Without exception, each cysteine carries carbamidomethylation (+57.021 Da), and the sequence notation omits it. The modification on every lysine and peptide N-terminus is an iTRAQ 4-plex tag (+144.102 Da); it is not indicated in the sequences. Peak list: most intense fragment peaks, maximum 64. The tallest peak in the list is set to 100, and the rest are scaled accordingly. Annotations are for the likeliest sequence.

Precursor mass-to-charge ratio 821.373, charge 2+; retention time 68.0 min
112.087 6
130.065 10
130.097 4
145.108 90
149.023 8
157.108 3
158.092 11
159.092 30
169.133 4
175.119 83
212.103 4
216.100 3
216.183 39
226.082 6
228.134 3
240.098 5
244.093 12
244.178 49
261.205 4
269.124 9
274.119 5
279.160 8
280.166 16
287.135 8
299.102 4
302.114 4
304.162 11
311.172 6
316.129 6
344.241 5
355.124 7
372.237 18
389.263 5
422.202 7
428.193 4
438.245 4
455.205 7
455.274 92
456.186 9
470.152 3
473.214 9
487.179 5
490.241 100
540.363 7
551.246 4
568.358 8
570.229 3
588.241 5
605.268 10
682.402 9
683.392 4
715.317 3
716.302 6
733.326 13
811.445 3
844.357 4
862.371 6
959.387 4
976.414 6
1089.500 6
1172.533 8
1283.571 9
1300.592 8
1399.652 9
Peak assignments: immonium R-17 (112.087) | whole tag (145.108) | y1-18 (157.108) | y1-17 (158.092) | immonium W (159.092) | y1 (175.119) | internal NE-28 (216.100) | a1 (216.183) | internal NE-18 (226.082) | internal LN (228.134) | internal NE (244.093) | b1 (244.178) | internal DW-28 (274.119) | y2-17 (287.135) | internal DW (302.114) | y2 (304.162) | internal WE (316.129) | a2 (344.241) | b2 (372.237) | b3-98 (455.274) | y3-17 (473.214) | internal NEQD (487.179) | y3 (490.241) | b4-98 (568.358) | y4-17 (588.241) | y4 (605.268) | b5-98 (682.402) | y5-18 (715.317) | y5-17 (716.302) | y5 (733.326) | b6-98 (811.445) | y6-18 (844.357) | y6 (862.371) | y7-17 (959.387) | y7 (976.414) | y8 (1089.500) | y9-98 (1172.533) | y10-98 (1300.592)
Match: VQT(+79.97)LNEQDWER
Certainty: 99%
Monoisotopic mass: 1640.7318 Da
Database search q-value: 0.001
Source protein: Liprin-alpha-1 (PPFIA1, Q13136)
Neutral mass: 1640.731 Da
Residues the ladder does not order: none

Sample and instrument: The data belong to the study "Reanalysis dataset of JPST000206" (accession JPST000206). The sample is from Homo sapiens. The digestion used trypsin. Spectra from LTQ Orbitrap Velos.